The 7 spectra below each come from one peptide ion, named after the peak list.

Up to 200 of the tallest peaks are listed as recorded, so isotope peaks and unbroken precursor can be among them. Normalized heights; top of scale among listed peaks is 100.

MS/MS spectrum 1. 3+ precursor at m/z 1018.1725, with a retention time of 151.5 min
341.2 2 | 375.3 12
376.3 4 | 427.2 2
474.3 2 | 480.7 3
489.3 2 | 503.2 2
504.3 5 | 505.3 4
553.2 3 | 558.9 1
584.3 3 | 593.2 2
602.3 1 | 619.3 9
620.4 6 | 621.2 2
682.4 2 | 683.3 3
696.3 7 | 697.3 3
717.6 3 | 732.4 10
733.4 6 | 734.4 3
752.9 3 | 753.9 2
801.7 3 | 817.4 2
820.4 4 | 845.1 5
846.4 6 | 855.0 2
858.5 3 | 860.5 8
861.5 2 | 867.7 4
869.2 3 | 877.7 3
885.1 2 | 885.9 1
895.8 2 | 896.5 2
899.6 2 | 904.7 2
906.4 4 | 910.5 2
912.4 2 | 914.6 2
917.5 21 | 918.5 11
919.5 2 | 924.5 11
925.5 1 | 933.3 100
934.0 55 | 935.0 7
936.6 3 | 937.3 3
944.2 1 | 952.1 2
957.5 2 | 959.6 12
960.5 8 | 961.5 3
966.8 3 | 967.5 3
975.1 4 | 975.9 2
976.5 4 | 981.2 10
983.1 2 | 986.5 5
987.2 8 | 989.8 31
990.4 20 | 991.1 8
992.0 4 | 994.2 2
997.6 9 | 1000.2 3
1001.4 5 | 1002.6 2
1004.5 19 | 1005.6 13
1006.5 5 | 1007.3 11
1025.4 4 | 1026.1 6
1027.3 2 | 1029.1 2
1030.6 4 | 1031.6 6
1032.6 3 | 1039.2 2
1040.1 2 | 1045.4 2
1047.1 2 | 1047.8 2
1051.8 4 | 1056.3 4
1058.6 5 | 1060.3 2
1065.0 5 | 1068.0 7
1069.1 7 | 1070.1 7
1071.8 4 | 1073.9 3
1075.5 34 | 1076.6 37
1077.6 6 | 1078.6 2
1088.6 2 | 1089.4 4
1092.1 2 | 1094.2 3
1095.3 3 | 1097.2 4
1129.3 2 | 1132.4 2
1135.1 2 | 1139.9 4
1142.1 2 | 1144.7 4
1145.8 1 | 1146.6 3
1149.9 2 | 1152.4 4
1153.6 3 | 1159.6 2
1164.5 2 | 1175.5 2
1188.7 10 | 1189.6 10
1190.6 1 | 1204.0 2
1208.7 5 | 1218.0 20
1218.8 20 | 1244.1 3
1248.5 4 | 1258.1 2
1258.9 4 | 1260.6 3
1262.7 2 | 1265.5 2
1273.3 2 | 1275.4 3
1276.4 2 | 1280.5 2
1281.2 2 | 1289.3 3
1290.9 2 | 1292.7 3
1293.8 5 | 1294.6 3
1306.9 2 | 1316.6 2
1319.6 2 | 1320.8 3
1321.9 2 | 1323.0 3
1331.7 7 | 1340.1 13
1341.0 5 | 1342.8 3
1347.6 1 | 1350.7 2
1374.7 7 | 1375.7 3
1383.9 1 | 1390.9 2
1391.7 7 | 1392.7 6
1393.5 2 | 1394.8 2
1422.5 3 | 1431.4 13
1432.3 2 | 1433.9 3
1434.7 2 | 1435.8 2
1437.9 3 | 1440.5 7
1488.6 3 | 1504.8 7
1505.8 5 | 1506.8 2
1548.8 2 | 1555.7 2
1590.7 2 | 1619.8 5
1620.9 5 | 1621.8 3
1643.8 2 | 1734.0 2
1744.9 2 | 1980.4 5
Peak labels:
375.3: y3 +SIR
504.3: y4 +E
619.3: y5 +D
732.4: y6 +L
860.5: y7 +Q
917.5: y8 +G
1004.5: y9 +S
1075.5: y10 +A
1188.7: y11 +I
1319.6: y12 +M
1548.8: y14 +DN
489.3: b3 +[+229.1629]-AST
846.4: b6 +LDE
959.6: b7 +I
1030.6: b8 +A
1292.7: b10 +DM[+15.9949]
1391.7: b11 +V
1504.8: b12 +L
1619.8: b13 +D
933.3: b15++ +NM
989.8: b16++ +I
1218.0: b21++
1340.1: b23++ +DE
1058.6: y10-NH3
376.3: y3 M+1
733.4: y6 M+1
861.5: y7 M+1
918.5: y8 M+1
960.5: b7 M+1
1005.6: y9 M+1
1392.7: b11 M+1
1505.8: b12 M+1
1620.9: b13 M+1
Leading candidate: [+229.1629]-ASTLDEIADM[+15.9949]VLDNMIASGQLDESIR
Reliability: confident, 99%
Other contenders: n/a
Intensity explained: 38%; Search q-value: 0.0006; Precursor neutral mass: 3051.496 Da

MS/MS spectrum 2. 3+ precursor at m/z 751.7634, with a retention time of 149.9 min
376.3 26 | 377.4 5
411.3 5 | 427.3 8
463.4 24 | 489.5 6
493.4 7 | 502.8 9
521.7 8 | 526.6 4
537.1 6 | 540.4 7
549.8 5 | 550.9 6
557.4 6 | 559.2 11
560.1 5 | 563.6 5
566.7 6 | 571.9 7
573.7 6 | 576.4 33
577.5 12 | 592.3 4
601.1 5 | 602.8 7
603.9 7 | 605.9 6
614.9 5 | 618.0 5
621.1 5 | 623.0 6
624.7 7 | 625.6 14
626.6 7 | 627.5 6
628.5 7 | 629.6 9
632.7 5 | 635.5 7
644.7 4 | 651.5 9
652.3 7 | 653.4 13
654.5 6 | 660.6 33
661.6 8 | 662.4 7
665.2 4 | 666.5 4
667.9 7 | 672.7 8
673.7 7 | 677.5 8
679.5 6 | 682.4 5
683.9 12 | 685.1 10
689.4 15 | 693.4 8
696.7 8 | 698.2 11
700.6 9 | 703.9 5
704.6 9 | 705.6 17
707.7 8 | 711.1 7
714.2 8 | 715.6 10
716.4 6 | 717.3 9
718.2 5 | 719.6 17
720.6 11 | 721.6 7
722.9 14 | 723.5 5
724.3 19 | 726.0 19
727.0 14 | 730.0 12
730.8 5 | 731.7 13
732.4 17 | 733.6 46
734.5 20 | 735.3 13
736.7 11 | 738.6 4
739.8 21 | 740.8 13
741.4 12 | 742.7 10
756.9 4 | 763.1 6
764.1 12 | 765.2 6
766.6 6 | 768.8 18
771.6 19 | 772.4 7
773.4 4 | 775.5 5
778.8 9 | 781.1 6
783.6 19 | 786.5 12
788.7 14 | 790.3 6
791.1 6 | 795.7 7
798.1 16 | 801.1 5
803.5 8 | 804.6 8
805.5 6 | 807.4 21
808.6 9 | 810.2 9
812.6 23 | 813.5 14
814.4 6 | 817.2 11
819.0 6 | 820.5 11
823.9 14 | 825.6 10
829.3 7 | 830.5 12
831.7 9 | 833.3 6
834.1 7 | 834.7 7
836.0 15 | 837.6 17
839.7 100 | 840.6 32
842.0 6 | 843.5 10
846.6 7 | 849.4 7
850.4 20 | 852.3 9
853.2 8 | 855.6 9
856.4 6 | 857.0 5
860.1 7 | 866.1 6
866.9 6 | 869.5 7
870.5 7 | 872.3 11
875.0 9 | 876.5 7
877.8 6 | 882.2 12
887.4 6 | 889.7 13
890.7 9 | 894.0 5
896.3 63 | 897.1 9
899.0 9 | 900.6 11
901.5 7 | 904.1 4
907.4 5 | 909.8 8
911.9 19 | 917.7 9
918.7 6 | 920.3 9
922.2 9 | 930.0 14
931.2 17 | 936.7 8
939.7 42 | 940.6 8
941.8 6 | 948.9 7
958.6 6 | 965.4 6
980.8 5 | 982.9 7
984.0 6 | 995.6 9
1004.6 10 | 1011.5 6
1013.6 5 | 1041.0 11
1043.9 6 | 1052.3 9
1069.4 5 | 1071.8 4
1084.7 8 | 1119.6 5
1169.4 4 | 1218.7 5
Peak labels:
376.3: y1 +K[+229.1629]
463.4: y2 +S
576.4: y3 +I
689.4: y4 +I
803.5: y5 +N
625.6: y9++
788.7: y12++ +LNV
1004.6: b7
660.6: b10++ +LMA
726.0: b11++ +M
839.7: b13++ +NI
896.3: b14++ +I
939.7: b15++ +S
377.4: y1 M+1
577.5: y3 M+1
Leading candidate: [+229.1629]-VYDALNVLMAMNIISK[+229.1629]
Reliability: probable, 90%
Other contenders: n/a
Intensity explained: 20%; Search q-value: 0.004; Precursor neutral mass: 2252.268 Da

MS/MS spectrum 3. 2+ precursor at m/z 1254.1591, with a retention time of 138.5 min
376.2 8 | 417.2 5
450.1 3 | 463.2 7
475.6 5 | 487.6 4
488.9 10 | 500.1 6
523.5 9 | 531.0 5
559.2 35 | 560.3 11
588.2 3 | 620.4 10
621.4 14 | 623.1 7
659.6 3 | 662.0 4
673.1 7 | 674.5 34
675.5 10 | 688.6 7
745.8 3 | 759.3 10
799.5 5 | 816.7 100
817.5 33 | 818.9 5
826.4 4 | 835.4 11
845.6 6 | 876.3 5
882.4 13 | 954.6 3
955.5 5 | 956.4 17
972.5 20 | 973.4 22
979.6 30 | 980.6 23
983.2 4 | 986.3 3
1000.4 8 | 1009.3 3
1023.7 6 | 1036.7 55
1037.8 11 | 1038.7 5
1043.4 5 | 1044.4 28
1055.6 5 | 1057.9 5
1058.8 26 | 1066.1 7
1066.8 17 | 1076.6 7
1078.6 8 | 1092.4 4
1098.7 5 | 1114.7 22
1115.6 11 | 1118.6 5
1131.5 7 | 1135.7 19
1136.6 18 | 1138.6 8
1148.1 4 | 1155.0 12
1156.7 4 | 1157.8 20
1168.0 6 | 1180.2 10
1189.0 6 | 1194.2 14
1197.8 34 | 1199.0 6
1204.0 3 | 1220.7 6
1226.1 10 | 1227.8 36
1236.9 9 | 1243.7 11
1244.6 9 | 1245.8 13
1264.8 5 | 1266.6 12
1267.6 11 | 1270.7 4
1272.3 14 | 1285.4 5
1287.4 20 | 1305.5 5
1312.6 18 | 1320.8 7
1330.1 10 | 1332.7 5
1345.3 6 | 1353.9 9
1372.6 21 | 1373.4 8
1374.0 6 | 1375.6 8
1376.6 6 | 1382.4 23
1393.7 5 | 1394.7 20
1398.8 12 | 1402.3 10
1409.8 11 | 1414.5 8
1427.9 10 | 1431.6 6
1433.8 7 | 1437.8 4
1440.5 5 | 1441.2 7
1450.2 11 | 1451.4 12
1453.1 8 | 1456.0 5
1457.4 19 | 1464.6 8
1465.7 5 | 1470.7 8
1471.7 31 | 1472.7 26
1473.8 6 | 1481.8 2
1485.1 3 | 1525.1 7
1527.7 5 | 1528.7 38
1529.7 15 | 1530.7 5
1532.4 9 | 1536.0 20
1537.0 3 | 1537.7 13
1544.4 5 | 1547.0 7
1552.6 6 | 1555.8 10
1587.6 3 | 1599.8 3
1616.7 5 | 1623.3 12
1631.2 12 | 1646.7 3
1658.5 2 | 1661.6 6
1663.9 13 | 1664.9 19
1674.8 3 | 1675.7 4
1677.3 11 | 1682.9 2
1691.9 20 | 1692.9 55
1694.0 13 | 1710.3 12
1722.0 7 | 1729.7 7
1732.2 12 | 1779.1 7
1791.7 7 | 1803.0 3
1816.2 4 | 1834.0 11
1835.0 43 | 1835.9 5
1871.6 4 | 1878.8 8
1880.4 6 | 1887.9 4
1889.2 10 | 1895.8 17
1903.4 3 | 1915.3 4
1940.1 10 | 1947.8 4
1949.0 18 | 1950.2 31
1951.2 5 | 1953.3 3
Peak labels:
376.2: y1 +K[+229.1629]
620.4: y3 +MI
816.7: y5 +PV
979.6: y6 +Y
1036.7: y7 +G
1135.7: y8 +V
1264.8: y9 +E
1393.7: y10 +E
1464.6: y11 +A
1536.0: y12 +A
1663.9: y13 +Q
1834.0: y15 +GL
1949.0: y16 +D
559.2: b3 +[+229.1629]-DVD
674.5: b4 +D
972.5: b7 +GLQ
1114.7: b9 +AA
1243.7: b10 +E
1372.6: b11 +E
1471.7: b12 +V
1528.7: b13 +G
1691.9: b14 +Y
1887.9: b16 +PV
826.4: b6-H2O
954.6: b7-H2O
955.5: b7-NH3
1674.8: b14-NH3
560.3: b3 M+1
675.5: b4 M+1
817.5: y5 M+1
980.6: y6 M+1
1037.8: y7 M+1
1115.6: b9 M+1
1244.6: b10 M+1
1373.4: b11 M+1
1465.7: y11 M+1
1472.7: b12 M+1
1529.7: b13 M+1
1537.0: y12 M+1
Leading candidate: [+229.1629]-DVDDGLQAAEEVGYPVMIK[+229.1629]
Reliability: confident, 99%
Other contenders: n/a
Intensity explained: 35%; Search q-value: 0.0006; Precursor neutral mass: 2506.304 Da

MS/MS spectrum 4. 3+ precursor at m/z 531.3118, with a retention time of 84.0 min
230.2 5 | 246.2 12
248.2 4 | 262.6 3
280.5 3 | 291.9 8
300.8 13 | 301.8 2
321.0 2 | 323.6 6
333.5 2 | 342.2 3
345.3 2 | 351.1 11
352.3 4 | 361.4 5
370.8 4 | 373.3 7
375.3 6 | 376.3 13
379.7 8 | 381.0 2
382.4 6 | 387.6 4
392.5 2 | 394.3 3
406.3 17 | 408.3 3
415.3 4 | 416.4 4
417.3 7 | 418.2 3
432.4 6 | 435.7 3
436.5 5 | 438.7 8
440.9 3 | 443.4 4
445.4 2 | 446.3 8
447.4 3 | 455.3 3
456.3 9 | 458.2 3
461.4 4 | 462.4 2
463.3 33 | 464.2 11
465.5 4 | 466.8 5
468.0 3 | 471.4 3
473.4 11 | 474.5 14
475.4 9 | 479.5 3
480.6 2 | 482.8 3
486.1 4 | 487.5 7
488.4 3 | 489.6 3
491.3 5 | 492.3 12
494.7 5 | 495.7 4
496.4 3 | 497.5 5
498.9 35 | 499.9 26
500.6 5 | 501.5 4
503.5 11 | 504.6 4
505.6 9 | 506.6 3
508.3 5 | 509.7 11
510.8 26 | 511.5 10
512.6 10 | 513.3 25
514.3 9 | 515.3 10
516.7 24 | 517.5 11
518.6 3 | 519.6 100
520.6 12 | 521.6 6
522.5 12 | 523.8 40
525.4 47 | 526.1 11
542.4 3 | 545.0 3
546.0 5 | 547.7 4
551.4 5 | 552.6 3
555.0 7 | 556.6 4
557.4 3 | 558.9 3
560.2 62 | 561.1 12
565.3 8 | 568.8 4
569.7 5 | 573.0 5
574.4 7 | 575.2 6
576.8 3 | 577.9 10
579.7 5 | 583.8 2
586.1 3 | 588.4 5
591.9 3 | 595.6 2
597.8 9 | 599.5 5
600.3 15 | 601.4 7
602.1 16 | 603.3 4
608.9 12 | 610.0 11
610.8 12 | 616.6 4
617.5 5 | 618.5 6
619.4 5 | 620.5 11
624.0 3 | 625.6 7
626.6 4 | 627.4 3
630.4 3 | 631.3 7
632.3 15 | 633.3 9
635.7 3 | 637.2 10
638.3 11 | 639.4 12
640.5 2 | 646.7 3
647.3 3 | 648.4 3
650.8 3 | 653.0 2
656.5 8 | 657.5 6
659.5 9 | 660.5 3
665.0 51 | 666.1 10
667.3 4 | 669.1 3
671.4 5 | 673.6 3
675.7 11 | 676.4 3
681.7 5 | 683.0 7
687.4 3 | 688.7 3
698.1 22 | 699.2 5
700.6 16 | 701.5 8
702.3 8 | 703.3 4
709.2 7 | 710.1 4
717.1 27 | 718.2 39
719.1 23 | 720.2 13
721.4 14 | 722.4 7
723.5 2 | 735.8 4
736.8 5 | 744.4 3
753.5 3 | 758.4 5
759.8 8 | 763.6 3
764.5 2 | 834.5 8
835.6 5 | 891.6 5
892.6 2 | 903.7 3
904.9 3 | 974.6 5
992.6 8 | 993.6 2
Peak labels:
376.3: y1 +K[+229.1629]
463.3: y2 +S
600.3: y3 +H
758.4: y5 +GT
638.3: y10++
574.4: b4
721.4: b5 +F
834.5: b6 +L
891.6: b7 +G
992.6: b8 +T
565.3: b9++ +H
608.9: b10++ +S
446.3: b7++ or y2-NH3
525.4: parent-H2O+++
464.2: y2 M+1
601.4: y3 M+1
722.4: b5 M+1
835.6: b6 M+1
892.6: b7 M+1
993.6: b8 M+1
Leading candidate: [+229.1629]-SASVFLGTHSK[+229.1629]
Reliability: confident, 99%
Other contenders: n/a
Intensity explained: 14%; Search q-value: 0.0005; Precursor neutral mass: 1590.914 Da

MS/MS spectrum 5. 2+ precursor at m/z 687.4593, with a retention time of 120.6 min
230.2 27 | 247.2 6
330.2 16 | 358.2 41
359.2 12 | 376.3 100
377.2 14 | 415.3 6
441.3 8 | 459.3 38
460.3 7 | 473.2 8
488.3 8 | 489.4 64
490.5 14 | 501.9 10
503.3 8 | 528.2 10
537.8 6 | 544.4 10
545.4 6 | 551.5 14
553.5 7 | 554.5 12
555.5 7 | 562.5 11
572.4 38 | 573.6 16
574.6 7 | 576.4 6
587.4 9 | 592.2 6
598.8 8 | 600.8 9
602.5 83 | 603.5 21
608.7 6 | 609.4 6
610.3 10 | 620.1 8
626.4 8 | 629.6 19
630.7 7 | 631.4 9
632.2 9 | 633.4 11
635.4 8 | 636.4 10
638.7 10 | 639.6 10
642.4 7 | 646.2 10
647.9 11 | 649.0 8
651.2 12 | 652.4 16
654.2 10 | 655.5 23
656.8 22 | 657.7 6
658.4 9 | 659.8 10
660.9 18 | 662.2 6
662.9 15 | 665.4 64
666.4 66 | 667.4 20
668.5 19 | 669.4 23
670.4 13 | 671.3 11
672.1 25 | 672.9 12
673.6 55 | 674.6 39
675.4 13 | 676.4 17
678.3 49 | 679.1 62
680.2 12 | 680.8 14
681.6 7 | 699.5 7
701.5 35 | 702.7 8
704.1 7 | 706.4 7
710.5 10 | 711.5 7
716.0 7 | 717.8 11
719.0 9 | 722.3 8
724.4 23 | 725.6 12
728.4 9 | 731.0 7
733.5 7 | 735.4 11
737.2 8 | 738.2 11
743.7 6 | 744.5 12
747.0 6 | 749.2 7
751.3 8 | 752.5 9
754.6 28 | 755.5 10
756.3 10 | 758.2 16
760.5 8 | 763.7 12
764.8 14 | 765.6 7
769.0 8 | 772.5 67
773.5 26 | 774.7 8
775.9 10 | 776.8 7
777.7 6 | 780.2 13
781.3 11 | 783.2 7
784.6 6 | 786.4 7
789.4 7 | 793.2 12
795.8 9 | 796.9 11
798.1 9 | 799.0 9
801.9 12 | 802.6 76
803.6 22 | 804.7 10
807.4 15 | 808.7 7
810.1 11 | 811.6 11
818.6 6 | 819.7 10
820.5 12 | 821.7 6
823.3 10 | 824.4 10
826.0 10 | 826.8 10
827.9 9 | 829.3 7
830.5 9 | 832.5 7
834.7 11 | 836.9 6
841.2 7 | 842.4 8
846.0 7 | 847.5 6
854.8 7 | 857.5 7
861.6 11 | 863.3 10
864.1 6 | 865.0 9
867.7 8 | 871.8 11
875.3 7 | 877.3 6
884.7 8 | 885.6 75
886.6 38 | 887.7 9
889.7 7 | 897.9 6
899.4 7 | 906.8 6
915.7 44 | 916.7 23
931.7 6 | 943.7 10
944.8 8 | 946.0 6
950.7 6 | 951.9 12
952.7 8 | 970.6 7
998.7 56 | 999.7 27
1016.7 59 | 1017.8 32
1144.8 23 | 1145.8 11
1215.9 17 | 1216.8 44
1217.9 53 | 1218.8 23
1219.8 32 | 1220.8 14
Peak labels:
376.3: y1 +K[+229.1629]
489.4: y2 +I
602.5: y3 +L
701.5: y4 +V
802.6: y5 +T
915.7: y6 +L
1016.7: y7 +T
358.2: b1 +[+229.1629]-Q
459.3: b2 +T
572.4: b3 +L
673.6: b4 +T
772.5: b5 +V
885.6: b6 +L
998.7: b7 +I
784.6: y5-H2O
441.3: b2-H2O
554.5: b3-H2O
655.5: b4-H2O
330.2: a1
544.4: a3
678.3: parent-H2O++
359.2: b1 M+1
377.2: y1 M+1
460.3: b2 M+1
490.5: y2 M+1
573.6: b3 M+1
603.5: y3 M+1
702.7: y4 M+1
773.5: b5 M+1
803.6: y5 M+1
886.6: b6 M+1
916.7: y6 M+1
1017.8: y7 M+1
Leading candidate: [+229.1629]-QTLTVLIK[+229.1629]
Reliability: confident, 99%
Other contenders: n/a
Intensity explained: 37%; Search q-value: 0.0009; Precursor neutral mass: 1372.904 Da

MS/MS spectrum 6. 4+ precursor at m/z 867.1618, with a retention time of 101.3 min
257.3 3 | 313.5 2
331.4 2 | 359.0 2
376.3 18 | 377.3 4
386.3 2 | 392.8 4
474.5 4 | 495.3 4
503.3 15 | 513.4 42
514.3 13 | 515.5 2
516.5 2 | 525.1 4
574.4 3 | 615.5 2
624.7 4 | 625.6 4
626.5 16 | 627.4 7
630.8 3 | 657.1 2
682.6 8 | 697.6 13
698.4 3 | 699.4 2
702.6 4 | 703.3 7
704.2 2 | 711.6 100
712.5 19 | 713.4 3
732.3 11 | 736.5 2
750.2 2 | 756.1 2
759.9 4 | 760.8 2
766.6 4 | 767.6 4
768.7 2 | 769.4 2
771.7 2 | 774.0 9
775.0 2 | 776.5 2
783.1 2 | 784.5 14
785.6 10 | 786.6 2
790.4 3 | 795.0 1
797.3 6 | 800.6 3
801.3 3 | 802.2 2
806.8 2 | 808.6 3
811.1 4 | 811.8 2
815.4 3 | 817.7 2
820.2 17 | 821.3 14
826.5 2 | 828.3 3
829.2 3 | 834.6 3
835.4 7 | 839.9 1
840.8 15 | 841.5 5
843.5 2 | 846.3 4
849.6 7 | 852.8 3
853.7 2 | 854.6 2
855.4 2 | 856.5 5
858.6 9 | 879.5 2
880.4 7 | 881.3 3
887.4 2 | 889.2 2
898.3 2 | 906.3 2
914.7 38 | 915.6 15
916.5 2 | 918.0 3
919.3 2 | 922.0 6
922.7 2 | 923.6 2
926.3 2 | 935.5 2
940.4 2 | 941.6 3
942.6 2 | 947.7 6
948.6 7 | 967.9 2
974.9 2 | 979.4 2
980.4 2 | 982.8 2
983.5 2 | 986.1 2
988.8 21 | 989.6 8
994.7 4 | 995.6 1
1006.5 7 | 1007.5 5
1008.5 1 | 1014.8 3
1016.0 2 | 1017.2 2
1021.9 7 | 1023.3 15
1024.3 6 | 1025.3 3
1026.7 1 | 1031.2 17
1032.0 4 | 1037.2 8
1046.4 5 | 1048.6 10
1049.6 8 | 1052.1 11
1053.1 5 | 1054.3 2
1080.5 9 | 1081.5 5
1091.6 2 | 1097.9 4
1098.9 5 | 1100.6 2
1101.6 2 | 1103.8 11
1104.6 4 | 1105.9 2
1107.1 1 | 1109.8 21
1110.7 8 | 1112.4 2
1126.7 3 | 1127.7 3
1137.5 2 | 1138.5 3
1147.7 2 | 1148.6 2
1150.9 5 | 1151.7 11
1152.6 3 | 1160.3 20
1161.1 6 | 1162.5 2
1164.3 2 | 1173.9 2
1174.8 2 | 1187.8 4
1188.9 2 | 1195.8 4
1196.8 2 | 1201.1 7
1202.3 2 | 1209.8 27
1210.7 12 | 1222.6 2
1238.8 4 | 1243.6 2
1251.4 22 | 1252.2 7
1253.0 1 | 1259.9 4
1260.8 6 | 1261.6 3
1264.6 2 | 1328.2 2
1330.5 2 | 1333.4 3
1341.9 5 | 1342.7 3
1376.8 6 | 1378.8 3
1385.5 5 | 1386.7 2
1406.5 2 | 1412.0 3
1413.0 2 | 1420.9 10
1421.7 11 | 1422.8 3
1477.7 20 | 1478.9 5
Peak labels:
376.3: y1 +K[+229.1629]
513.4: y2 +H
626.5: y3 +L
697.6: y4 +A
784.5: y5 +S
947.7: y6 +Y
1048.6: y7 +T
1147.7: y8 +V
820.2: y12++
1023.3: y16++
988.8: y24+++
503.3: b3 +[+229.1629]-TGD
574.4: b4 +A
703.3: b5 +E
790.4: b6 +S
1006.5: b8 +SE
1137.5: b9 +M
1421.7: b11 +QR
711.6: b11++
914.7: b15++
1052.1: b17++ +C[+57.0215]D
1109.8: b18++ +D
1160.3: b19++ +T
1209.8: b20++ +V
1420.9: b24++
1031.2: b26+++ +LH
766.6: y5-H2O
377.3: y1 M+1
514.3: y2 M+1
627.4: y3 M+1
698.4: y4 M+1
704.2: b5 M+1
1007.5: b8 M+1
1049.6: y7 M+1
1148.6: y8 M+1
1422.8: b11 M+1
Leading candidate: [+229.1629]-TGDAESSEMQRPPPDC[+57.0215]DDTVTYSALHK[+229.1629]
Reliability: confident, 99%
Other contenders: n/a
Intensity explained: 44%; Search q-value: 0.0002; Precursor neutral mass: 3464.618 Da

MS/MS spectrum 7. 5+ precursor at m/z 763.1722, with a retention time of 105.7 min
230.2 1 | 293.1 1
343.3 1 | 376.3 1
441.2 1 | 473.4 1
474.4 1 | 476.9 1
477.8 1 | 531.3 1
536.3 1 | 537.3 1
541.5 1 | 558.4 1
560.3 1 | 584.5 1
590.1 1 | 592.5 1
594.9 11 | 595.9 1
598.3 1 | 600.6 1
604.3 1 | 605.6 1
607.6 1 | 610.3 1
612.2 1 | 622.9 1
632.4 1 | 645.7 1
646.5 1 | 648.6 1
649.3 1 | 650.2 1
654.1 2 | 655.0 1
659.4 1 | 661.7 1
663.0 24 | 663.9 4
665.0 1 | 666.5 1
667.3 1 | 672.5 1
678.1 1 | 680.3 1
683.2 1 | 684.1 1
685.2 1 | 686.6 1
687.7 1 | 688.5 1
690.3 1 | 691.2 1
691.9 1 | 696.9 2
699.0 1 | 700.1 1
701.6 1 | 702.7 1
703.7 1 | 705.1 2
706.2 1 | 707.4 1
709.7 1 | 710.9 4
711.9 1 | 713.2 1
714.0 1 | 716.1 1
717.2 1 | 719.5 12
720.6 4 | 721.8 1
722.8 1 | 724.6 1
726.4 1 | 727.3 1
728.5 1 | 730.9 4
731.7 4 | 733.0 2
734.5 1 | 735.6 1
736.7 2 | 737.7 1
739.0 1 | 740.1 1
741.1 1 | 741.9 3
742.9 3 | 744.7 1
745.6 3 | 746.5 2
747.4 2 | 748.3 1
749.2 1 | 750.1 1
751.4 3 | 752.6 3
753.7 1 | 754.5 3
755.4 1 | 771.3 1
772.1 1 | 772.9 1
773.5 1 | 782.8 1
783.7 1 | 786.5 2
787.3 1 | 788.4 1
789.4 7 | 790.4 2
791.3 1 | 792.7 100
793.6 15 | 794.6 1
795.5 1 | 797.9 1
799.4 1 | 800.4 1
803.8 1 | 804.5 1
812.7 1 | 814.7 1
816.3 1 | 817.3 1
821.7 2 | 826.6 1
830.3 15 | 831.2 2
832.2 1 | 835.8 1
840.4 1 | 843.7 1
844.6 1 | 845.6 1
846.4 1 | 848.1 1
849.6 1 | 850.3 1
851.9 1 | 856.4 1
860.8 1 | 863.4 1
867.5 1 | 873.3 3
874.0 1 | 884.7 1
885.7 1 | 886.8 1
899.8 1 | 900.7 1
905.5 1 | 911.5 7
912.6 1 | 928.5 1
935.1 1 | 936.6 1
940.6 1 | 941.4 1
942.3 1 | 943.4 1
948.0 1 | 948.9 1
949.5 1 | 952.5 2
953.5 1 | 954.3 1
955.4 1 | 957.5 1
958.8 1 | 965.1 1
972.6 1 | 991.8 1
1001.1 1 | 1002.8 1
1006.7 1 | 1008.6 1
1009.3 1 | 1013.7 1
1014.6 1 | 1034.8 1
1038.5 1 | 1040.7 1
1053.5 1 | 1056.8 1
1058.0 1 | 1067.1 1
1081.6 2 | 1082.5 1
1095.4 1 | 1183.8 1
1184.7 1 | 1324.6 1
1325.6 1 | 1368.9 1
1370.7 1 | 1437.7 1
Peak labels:
792.7: y20+++
830.3: y21+++ +I
873.3: y22+++ +E
789.4: b6
952.5: b7 +Y
1081.6: b8 +E
663.0: b10++ +NE
719.5: b11++ +I
790.4: b6 M+1
953.5: b7 M+1
1082.5: b8 M+1
Leading candidate: [+229.1629]-SGNSDVYENEIPGGQYTNLHFQAHSM[+15.9949]GLGSK[+229.1629]
Reliability: probable, 85%
Other contenders: n/a
Intensity explained: 44%; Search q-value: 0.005; Precursor neutral mass: 3810.825 Da

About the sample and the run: Sample from Homo sapiens. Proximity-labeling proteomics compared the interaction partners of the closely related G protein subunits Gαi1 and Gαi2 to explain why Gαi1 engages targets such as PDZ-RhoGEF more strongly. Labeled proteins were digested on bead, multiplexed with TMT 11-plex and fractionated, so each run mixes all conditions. Proteolytic enzyme: trypsin. Fragment spectra were generated by CID and measured on Orbitrap Fusion. Fragment masses are of low resolution, good to about 0.5 m/z.